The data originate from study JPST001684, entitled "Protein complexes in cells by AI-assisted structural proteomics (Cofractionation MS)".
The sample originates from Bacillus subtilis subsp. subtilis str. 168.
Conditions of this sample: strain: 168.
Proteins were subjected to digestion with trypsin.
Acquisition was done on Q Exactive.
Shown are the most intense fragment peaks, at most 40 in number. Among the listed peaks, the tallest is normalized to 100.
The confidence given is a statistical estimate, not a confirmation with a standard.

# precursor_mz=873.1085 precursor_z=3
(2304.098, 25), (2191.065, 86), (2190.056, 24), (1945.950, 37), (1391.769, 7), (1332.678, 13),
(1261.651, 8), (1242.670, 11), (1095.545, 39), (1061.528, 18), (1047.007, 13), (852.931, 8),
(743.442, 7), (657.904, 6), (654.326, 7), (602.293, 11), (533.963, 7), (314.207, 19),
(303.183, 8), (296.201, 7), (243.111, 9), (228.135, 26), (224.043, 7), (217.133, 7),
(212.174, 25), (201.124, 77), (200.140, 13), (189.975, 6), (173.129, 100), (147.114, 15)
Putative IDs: {"SIINPFNQEEIATVSEGGREDAIK": "90%"}
Elemental formula: C112H181N31O41
Monoisotopic mass: 2616.3031 Da
Precursor error: +0.2 ppm
Explained intensity: 68%
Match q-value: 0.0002
Observed mass: 2616.304 Da
Stretches of unproven order: S1-I2, N7-I11, T13-V14, S15-I23
Assigned peaks: 147.114 is y1, 1061.528 is y10, 1261.651 is y12, 1332.678 is y13, 1945.950 is y18, 1047.007 is y19++, 2190.056 is y20, 1095.545 is y20++, 2304.098 is y21, 201.124 is b2, 314.207 is b3, 296.201 is b3-H2O, 173.129 is a2, 200.140 is int. IN-CO, 228.135 is int. IN, 243.111 is int. NQ